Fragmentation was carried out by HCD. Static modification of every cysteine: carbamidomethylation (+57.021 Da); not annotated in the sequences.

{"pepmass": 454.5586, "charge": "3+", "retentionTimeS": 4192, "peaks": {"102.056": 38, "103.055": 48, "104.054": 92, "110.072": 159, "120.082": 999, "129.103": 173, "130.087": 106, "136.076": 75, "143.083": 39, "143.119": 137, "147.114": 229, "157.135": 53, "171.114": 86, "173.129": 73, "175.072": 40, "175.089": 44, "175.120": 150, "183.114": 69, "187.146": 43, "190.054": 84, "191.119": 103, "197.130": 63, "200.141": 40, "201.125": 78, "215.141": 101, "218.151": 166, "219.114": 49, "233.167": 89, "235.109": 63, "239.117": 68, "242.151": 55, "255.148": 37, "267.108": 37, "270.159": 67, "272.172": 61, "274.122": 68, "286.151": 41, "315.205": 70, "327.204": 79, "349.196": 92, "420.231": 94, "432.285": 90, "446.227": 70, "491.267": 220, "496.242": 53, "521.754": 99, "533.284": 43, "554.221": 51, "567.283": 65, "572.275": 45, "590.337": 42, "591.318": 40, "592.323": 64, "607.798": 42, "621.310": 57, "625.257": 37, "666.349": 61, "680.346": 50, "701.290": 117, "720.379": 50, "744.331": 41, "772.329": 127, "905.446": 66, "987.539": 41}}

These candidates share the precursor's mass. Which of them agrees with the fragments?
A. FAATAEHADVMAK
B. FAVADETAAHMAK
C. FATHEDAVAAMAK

Option C, FATHEDAVAAMAK. Matched b and y ion counts: 6 for A, 6 for B and 13 for C.

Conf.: almost certain
Ions assigned: 120.08 (imm F), 147.11 (y1), 491.27 (y5), 129.10 (y1-H2O), 218.15 (y2), 110.07 (imm H), 143.12 (int AV-CO), 772.33 (b7), 701.29 (b6), 130.09 (y1-NH3), 191.12 (a2), 521.75 (y10++), 420.23 (y4), 349.20 (y3), 104.05 (imm M), 171.11 (int AV), 201.13 (y2-NH3), 239.12 (int TH), 274.12 (int AAM), 905.45 (y9), 242.15 (int AVA), 219.11 (b2), 572.28 (y11++), 590.34 (y6), 607.80 (y12++), 744.33 (a7), 200.14 (y2-H2O), 143.08 (int AA), 102.06 (imm E), 267.11 (int HE)